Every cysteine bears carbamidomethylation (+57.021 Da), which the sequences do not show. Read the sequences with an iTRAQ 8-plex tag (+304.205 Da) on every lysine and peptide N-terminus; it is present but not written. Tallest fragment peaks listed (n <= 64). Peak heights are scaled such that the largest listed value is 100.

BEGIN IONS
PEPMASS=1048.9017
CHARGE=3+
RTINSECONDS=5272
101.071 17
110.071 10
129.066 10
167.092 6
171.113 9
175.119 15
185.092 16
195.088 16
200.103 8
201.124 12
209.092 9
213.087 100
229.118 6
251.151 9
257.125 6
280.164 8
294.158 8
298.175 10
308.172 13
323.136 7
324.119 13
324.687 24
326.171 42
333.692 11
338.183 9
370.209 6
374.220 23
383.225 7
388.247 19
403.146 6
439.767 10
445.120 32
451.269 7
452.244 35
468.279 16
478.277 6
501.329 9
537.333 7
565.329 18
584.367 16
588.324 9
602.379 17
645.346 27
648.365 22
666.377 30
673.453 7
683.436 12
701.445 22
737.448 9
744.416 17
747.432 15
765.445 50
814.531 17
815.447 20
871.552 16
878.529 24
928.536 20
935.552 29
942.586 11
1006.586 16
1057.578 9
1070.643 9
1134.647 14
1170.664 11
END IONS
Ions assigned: 765.445 = b4 | 326.171 = PDL internal | 452.244 = b1 | 666.377 = b3 | 935.552 = b6 | 645.346 = y5 | 878.529 = b5 | 701.445 = b4-64 | 648.365 = b3-18 | 928.536 = y8 | 815.447 = y7 | 565.329 = b2 | 602.379 = b3-64 | 814.531 = b5-64 | 101.071 = Q immonium | 744.416 = y6 | 871.552 = b6-64 | 1006.586 = b7 | 747.432 = b4-18 | 175.119 = y1 | 1134.647 = b8 | 308.172 = GHL internal | 1170.664 = y10 | 942.586 = b7-64 | 110.071 = H immonium | 1070.643 = b8-64 | 737.448 = a4 | 338.183 = y2 | 1057.578 = y9 | 501.329 = b2-64 | 588.324 = y4 | 294.158 = VGH internal | 451.269 = y3 | 537.333 = a2 | 257.125 = GAQ internal | 370.209 = LGAQ internal | 403.146 = SAED internal
Proposed peptides:
1. M(+15.99)LTVLGAQPDLLSAEDLELAVGHLYR - 99%
Modified residues: oxidation on M1
Calculated monoisotopic mass: 3143.6843 Da
Matched intensity: 60%
Backbone bonds with an ion: 18 of 25
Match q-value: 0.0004
Observed mass: 3143.683 Da
Residues whose order the peaks leave open: P9-D16

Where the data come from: Organism(s): Rattus rattus. Experimental condition: material: INS-1E insulinoma cells; strain: INS-1E. Peptides were produced with trypsin as the protease. The fragmentation method was HCD, and the measurements were made on LTQ Orbitrap Velos.